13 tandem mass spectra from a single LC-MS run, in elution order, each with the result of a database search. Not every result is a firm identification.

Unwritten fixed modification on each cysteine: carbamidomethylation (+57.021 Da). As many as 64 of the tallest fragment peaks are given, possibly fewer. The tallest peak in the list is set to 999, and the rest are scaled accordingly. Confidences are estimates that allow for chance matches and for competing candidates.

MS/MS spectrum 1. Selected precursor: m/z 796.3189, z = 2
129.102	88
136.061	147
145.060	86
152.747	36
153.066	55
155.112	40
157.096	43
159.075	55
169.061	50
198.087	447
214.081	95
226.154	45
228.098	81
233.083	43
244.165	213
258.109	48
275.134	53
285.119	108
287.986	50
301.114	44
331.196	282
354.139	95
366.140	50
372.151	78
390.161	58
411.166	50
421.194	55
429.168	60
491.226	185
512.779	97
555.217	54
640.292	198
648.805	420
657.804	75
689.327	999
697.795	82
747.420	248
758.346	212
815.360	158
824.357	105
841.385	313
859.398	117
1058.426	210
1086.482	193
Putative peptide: GSASSGSTTS(ph)PTCSPK (almost certain, 98%)
Modifications: phosphorylation on S10
Chemical formula: C58H99N18O30PS
Explained intensity: 52%
Bond coverage: 7 of 15
Residues the ladder does not order: G1-S2, A3-S5, G6-S7, T8-S10, P11-T12, P15-K16
Peak annotations: y6 at 689.327, b3-H2O at 198.087, y3 at 331.196, y2 at 244.165, y7-H3PO4 at 758.346, y9 at 1058.426, y4 at 491.226, y8-H3PO4 at 859.398, b4-H2O at 285.119, y1-H2O at 129.102, b2 at 145.060, b5-H2O at 372.151, b6-H2O at 429.168, b5 at 390.161, SA internal at 159.075, y2-H2O at 226.154

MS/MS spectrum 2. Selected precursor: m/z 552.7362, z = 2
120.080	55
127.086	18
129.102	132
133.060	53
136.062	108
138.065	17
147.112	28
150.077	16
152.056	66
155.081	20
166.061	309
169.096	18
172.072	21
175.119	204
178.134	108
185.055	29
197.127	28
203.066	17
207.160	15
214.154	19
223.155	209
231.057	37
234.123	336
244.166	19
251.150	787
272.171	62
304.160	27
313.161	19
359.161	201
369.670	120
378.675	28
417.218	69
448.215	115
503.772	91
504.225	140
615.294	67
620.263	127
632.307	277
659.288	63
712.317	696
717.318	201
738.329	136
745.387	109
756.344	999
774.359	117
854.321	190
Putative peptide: LHPGTS(ph)CPR (about even, 60%) or LHPGT(ph)SCPR (less likely, 35%)
The site of the modification is ambiguous.
Peak annotations under the best match: y7-H3PO4 at 756.344, b2 at 251.150, a2 at 223.155, y1 at 175.119, y7 at 854.321, y6-H3PO4 at 659.288, y2 at 272.171, y7-H3PO4²⁺ at 378.675

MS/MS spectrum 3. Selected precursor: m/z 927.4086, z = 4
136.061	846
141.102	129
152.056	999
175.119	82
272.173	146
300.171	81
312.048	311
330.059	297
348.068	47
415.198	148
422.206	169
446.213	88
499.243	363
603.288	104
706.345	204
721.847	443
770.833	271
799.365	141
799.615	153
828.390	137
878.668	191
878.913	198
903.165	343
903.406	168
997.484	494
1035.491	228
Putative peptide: IWDPTPSHTPAGAATPGRGDT(ph)PGHAT(ph)PGHGGATSSAR (less likely, 25%) or IWDPTPSHTPAGAAT(ph)PGRGDTPGHAT(ph)PGHGGATSSAR (less likely, 25%) or none of these (about even, 50%)
The site of the modification is ambiguous.
Peak annotations under the best match: y11 at 997.484, y16-H3PO4²⁺ at 721.847, y11²⁺ at 499.243, y16²⁺ at 770.833, b9 at 1035.491, y8 at 706.345, y9²⁺ at 422.206, b3 at 415.198, a2 at 272.173, y1 at 175.119, b2 at 300.171

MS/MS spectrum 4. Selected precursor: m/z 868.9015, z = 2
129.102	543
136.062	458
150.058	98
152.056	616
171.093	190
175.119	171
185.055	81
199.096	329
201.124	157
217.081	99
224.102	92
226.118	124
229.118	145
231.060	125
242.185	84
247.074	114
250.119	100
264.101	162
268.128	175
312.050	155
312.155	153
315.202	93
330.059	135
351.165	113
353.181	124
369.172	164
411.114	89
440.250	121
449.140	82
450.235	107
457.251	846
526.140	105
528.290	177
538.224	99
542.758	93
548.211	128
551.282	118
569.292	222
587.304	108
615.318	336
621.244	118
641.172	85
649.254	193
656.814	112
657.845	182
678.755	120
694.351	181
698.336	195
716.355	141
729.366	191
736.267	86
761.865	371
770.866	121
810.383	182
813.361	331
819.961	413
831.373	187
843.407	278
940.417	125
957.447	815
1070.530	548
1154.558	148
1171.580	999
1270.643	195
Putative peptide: T(ph)PSTVTLNNNSAPANR (highly likely, 85%) or TPS(ph)TVTLNNNSAPANR (less likely, 15%)
The site of the modification is ambiguous.
Modifications: phosphorylation on T1
Chemical formula: C67H114N23O29P
Explained intensity: 43%
Bond coverage: 10 of 15
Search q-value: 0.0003
Residues the ladder does not order: T1-T4, P13-N15
Peak annotations under the best match: y11 at 1171.580, y4 at 457.251, y9 at 957.447, y10 at 1070.530, y6 at 615.318, y8 at 843.407, b6-H3PO4 at 569.292, y12 at 1270.643, b6-H2O at 649.254, y7 at 729.366, y5 at 528.290, b3-H3PO4 at 268.128, y1 at 175.119, b4-H3PO4 at 369.172, TV internal at 201.124, y11-NH3 at 1154.558, b5-H2O at 548.211, y9-NH3 at 940.417, b4-H2O at 449.140

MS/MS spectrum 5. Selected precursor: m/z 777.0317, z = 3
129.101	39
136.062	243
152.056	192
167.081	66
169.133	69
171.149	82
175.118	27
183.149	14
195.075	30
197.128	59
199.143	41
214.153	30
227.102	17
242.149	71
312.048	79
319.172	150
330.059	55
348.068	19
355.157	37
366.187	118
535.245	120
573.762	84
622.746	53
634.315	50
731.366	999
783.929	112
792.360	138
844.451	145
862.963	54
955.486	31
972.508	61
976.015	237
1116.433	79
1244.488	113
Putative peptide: VVNTDHGS(ph)PEQLQIPVTDSGR (highly likely, 90%) or VVNT(ph)DHGSPEQLQIPVTDSGR (less likely, 5%)
The site of the modification is ambiguous.
Modifications: phosphorylation on S8
Chemical formula: C94H154N29O38P
Explained intensity: 69%
Bond coverage: 10 of 20
Residues the ladder does not order: N3-E10, T17-D18, S19-G20
Peak annotations under the best match: y7 at 731.366, y3 at 319.172, y8 at 844.451, b8-H3PO4 at 792.360, y5 at 535.245, y7²⁺ at 366.187, b11 at 1244.488, b11-H3PO4²⁺ at 573.762, a2 at 171.149, b10 at 1116.433, QL internal at 242.149, PV-CO internal at 169.133, y9 at 972.508, PV internal at 197.128, b11²⁺ at 622.746, y6 at 634.315, b2 at 199.143, PEQ internal at 355.157, y9-NH3 at 955.486, QL-CO internal at 214.153, y1 at 175.118, PE internal at 227.102

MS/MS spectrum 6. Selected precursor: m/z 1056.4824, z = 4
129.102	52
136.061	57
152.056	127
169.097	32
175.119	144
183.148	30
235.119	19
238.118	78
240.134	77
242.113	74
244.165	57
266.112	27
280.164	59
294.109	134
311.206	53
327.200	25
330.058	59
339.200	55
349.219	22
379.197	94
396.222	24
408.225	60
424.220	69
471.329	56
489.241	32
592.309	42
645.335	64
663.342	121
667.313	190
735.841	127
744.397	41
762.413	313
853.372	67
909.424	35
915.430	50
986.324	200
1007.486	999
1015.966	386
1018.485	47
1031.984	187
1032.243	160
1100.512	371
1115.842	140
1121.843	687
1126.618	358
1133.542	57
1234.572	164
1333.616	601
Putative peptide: SGPLS(ph)PAAVPGNQM(ox)PPRPPSGQSDSIMHPSMNQSSIAQDR (about even, 45%) or SGPLS(ph)PAAVPGNQMPPRPPSGQSDSIM(ox)HPSMNQSSIAQDR (about even, 40%) or none of these (less likely, 15%)
The site of the modification is ambiguous.
Peak annotations under the best match: y31³⁺ at 1121.843, y12 at 1333.616, b9-H3PO4 at 762.413, y12²⁺ at 667.313, parent-H3PO4⁴⁺ at 1031.984, y35³⁺ at 1234.572, parent-H3PO4⁴⁺+i at 1032.243, y1 at 175.119, y13²⁺ at 735.841, b8-H3PO4 at 663.342, PAA internal at 240.134, b3 at 242.113, b5-H3PO4 at 424.220, PAAV internal at 339.200, y9 at 1018.485, b7-H3PO4 at 592.309, y4 at 489.241, PA internal at 169.097, HP internal at 235.119

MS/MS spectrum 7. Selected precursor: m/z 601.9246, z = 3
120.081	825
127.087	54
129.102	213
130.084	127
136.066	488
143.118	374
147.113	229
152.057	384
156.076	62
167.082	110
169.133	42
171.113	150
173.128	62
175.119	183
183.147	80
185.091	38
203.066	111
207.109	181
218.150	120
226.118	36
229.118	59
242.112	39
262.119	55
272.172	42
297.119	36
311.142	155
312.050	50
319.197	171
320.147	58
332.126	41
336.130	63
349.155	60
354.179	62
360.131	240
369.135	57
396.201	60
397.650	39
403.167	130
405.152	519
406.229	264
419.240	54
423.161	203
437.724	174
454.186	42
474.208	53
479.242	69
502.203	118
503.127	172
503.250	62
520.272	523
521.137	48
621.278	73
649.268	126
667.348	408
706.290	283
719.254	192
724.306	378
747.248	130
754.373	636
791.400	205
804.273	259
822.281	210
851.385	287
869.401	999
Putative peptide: ESHS(ph)PFGLDSFNSTAK (more likely than not, 70%) or ES(ph)HSPFGLDSFNSTAK (less likely, 30%)
The site of the modification is ambiguous.
Peak annotations under the best match: y8 at 869.401, imm F at 120.081, y7 at 754.373, y5 at 520.272, b7-H3PO4 at 724.306, GL-CO internal at 143.118, y8-H2O at 851.385, y4 at 406.229, b7-H2O at 804.273, y1 at 147.113, y1-H2O at 129.102, b7 at 822.281, b4-H3PO4 at 423.161, b4-H2O at 503.127, y3 at 319.197, GL internal at 171.113, b6-H2O at 747.248, y1-NH3 at 130.084, y2 at 218.150, DS internal at 203.066, b3-H2O at 336.130, y5-NH3 at 503.250, LD internal at 229.118, FN internal at 262.119, b4 at 521.137

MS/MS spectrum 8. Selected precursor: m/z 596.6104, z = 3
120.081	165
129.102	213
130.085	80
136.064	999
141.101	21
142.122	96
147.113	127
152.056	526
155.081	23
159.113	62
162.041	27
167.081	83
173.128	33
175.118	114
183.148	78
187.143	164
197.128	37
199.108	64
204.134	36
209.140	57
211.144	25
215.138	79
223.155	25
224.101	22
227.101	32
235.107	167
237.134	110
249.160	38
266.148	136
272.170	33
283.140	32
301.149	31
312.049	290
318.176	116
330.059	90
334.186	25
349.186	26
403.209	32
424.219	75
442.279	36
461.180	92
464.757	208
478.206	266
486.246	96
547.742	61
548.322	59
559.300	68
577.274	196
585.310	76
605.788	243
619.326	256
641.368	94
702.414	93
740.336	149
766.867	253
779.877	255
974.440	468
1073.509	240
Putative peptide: ITS(ph)PVHVSFYVCNGK (highly likely, 95%)
Modifications: phosphorylation on S3
Chemical formula: C77H119N20O25PS
Explained intensity: 36%
Bond coverage: 10 of 14
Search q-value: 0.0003
Residues the ladder does not order: I1-T2, S3-V5, S8-F9
Peak annotations: y8 at 974.440, y4 at 478.206, y10²⁺ at 605.788, y9 at 1073.509, y1-H2O at 129.102, y5 at 577.274, imm F at 120.081, a2 at 187.143, y6 at 740.336, y1 at 147.113, y3 at 318.176, b4-H2O at 461.180, y1-NH3 at 130.085, b2 at 215.138, b2-H2O at 197.128, y2 at 204.134, y3-NH3 at 301.149, PVH internal at 334.186

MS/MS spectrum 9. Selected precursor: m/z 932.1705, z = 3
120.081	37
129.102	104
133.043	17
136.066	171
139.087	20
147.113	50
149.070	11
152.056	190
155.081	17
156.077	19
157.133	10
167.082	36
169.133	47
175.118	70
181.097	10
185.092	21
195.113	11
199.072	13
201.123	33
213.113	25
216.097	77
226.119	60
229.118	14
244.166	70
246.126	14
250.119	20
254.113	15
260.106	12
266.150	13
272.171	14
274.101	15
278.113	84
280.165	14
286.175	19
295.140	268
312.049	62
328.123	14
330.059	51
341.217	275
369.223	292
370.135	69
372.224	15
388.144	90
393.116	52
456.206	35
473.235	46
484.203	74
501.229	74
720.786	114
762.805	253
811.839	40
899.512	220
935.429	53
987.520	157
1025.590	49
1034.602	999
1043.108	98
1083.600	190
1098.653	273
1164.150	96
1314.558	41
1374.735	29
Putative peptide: GDTNIKPILQVINIRPITTGNS(ph)PPR (more likely than not, 70%) or GDTNIKPILQVINIRPITT(ph)GNSPPR (less likely, 10%) or GDTNIKPILQVINIRPIT(ph)TGNSPPR (less likely, 10%)
The site of the modification is ambiguous.
Peak annotations under the best match: y19-H3PO4²⁺ at 1034.602, y3 at 369.223, LQV internal at 341.217, y20-H3PO4²⁺ at 1098.653, parent-H3PO4³⁺ at 899.512, y19²⁺ at 1083.600, b4 at 388.144, TN internal at 216.097, b5-NH3 at 484.203, b5 at 501.229, y1 at 175.118, b4-H2O at 370.135, a5 at 473.235, b3 at 274.101, y2 at 272.171, PP internal at 195.113

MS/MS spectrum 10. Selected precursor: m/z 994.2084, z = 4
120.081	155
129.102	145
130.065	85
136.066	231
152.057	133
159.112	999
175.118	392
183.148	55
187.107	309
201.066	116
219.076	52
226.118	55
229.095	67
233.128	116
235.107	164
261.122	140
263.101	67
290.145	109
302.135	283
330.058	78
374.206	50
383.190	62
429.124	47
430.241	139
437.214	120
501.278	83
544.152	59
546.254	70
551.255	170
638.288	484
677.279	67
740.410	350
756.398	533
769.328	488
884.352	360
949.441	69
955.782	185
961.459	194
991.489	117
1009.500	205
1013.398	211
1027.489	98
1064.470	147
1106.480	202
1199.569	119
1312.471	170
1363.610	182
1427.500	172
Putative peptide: YPLGDGCSTLLADVLQTHNAAFQEHGAPSS(ph)PGTAPASR (more likely than not, 75%) or YPLGDGCSTLLADVLQTHNAAFQEHGAPS(ph)SPGTAPASR (less likely, 15%)
The site of the modification is ambiguous.
Peak annotations under the best match: y8 at 756.398, y1 at 175.118, y11-H3PO4 at 1009.500, b13 at 1363.610, imm F at 120.081, b10 at 1064.470, b2 at 261.122, y4 at 430.241, a2 at 233.128, y5 at 501.278, b5 at 546.254, PLGD internal at 383.190, GAP internal at 226.118, b3 at 374.206

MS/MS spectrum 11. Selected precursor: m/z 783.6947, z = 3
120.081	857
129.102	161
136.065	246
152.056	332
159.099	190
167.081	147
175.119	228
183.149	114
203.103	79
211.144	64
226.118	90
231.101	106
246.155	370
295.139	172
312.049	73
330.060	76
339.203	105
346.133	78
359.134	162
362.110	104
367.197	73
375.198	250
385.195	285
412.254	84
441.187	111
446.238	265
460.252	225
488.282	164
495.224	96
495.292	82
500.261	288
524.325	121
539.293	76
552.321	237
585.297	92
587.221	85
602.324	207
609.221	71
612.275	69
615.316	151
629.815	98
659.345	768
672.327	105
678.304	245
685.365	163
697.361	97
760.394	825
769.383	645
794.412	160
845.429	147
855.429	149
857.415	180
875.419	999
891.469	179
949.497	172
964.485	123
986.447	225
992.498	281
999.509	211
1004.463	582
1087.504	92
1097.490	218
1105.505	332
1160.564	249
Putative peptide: SS(ph)PLKLEFDFTEDTGNIEAR (about even, 60%) or S(ph)SPLKLEFDFTEDTGNIEAR (less likely, 35%)
The site of the modification is ambiguous.
Peak annotations under the best match: y8 at 875.419, imm F at 120.081, y7 at 760.394, y6 at 659.345, y9 at 1004.463, y2 at 246.155, y10 at 1105.505, b9-H3PO4²⁺ at 500.261, y3 at 375.198, y1 at 175.119, y9-H2O at 986.447, b9 at 1097.490, y5 at 602.324, y8-H2O at 857.415, y4 at 488.282, PL-CO internal at 183.149, y5-NH3 at 585.297, y10-H2O at 1087.504, b5-H3PO4 at 495.292, b4-H3PO4 at 367.197, PL internal at 211.144

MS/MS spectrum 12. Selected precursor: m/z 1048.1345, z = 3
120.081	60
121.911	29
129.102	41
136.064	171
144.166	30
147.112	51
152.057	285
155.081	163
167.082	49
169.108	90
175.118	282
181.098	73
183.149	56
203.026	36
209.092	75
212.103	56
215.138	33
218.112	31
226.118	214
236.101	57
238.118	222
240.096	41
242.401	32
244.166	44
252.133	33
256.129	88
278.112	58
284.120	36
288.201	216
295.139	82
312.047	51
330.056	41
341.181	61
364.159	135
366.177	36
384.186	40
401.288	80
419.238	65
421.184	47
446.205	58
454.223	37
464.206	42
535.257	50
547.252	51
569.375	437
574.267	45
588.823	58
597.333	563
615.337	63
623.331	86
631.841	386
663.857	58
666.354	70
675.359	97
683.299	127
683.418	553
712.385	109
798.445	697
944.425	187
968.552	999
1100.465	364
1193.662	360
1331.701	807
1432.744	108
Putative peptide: (pyro)-QPPGTQQSHSS(ph)PGEITSS(ph)PQGLDNPALLR (about even, 50%) or (pyro)-QPPGTQQSHS(ph)SPGEITSS(ph)PQGLDNPALLR (less likely, 30%) or none of these (less likely, 20%)
The site of the modification is ambiguous.
Peak annotations under the best match: y9 at 968.552, y7 at 798.445, y11²⁺ at 597.333, y6 at 683.418, y5 at 569.375, y12-H3PO4²⁺ at 631.841, b11-H3PO4 at 1100.465, y11 at 1193.662, y1 at 175.118, PGT-H2O internal at 238.118, y2 at 288.201, PQ internal at 226.118, b9 at 944.425, PG internal at 155.081, y13-H3PO4²⁺ at 675.359, PGT internal at 256.129, y3 at 401.288, b2 at 209.092, a2 at 181.098, y11-NH3²⁺ at 588.823, b5-H2O at 446.205, NP internal at 212.103, b6-H2O at 574.267, PGTQ internal at 384.186, PPG internal at 252.133, IT internal at 215.138

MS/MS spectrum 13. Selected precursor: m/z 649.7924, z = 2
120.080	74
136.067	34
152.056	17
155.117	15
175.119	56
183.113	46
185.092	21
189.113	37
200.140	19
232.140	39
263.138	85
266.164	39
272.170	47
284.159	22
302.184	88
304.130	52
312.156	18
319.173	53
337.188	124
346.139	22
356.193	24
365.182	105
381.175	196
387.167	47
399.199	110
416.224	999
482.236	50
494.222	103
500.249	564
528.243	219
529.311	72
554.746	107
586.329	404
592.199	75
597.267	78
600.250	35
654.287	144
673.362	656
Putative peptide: (pyro)-QSIS(ph)FSGLPSGR (almost certain, 98%)
Modifications: cyclisation to pyroglutamate on the N-terminus and phosphorylation on S4
Chemical formula: C53H84N15O21P
Explained intensity: 65%
Bond coverage: 8 of 11
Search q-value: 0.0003
Residues the ladder does not order: Q1-I3, S4-F5
Peak annotations: y4 at 416.224, y7 at 673.362, y6 at 586.329, b5-H3PO4 at 528.243, b4-H3PO4 at 381.175, y7²⁺ at 337.188, y4-NH3 at 399.199, y9²⁺ at 494.222, imm F at 120.080, y5 at 529.311, y1 at 175.119, y3 at 319.173, y2 at 232.140, a3 at 284.159, PS internal at 185.092, b3 at 312.156

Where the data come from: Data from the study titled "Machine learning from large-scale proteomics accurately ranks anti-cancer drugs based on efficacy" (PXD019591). In terms of species, the sample is from Homo sapiens. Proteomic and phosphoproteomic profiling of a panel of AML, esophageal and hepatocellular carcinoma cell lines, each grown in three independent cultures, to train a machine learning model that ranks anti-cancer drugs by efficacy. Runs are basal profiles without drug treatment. Sample details: material: cancer cell line. Protein cleavage by trypsin. Spectrometer: Q Exactive Plus.